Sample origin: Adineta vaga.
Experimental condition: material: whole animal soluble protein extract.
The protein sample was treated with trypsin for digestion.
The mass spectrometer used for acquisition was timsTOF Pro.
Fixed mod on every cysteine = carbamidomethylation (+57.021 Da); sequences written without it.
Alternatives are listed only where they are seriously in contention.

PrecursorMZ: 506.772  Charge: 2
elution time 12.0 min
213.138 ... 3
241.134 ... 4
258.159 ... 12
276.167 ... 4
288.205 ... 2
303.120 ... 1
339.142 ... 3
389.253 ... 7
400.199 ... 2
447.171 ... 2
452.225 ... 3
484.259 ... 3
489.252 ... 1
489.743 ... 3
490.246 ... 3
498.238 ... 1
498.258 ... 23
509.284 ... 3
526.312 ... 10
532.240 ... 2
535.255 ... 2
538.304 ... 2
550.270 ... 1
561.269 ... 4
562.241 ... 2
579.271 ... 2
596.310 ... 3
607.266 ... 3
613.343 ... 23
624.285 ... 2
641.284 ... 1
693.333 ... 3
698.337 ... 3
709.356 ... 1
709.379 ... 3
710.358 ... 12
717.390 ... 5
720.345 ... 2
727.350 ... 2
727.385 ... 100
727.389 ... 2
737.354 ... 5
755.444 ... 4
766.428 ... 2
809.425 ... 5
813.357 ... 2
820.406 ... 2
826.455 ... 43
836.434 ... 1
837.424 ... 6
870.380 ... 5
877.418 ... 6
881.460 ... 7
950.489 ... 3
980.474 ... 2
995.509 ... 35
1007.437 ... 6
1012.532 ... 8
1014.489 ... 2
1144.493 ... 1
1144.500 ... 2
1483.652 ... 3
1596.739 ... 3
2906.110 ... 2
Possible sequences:
1) WVNSHLTR, 0.99
PTMs: none
Calculated monoisotopic mass: 1011.5250 Da
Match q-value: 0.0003
Labelled peaks:
258.159  a2
276.167  y2
339.142  int(NSH)
389.253  y3
400.199  b3
452.225  int(NSHL)
498.258  p-NH3 2+
509.284  y4-NH3
526.312  y4
607.266  b5-NH3
613.343  y5
624.285  b5
709.379  y6-H2O
710.358  y6-NH3
720.345  b6-NH3
727.385  y6
809.425  y7-NH3
820.406  b7-H2O
826.455  y7
1012.532  p